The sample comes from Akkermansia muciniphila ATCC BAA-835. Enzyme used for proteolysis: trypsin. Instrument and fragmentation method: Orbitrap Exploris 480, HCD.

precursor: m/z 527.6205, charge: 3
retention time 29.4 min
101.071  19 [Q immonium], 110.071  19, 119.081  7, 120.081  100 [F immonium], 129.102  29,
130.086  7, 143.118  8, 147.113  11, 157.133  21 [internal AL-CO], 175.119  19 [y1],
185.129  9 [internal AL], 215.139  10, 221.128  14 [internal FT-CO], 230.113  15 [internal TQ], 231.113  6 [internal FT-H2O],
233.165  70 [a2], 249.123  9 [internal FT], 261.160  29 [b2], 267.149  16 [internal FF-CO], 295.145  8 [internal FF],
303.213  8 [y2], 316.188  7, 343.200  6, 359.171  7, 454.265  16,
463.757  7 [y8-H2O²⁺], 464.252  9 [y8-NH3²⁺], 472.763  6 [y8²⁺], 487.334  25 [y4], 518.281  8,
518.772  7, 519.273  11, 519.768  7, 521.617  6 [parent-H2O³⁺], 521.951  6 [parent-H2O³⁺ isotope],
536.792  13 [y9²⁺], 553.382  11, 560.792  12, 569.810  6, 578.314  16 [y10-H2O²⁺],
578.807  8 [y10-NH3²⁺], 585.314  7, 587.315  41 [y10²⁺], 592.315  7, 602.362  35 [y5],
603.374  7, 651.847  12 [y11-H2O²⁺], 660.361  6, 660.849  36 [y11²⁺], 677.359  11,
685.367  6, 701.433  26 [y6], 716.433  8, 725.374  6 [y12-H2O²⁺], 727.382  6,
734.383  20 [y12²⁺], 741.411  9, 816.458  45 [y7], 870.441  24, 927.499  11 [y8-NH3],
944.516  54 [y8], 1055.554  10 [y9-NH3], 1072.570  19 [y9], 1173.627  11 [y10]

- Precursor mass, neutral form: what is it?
  Using (m/z − 1.00728) × 3, the mass is 1579.840 Da.

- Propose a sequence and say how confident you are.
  {"IFFTQQDVDALKR": "99%"}

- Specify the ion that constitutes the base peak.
  At m/z 120.081 the ion is F immonium, which denotes the immonium ion of phenylalanine.

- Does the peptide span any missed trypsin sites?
  1 altogether: after K12.

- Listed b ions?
  b2.

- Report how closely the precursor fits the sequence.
  That is an error of +2.4 ppm, since the calculated m/z is 527.6192.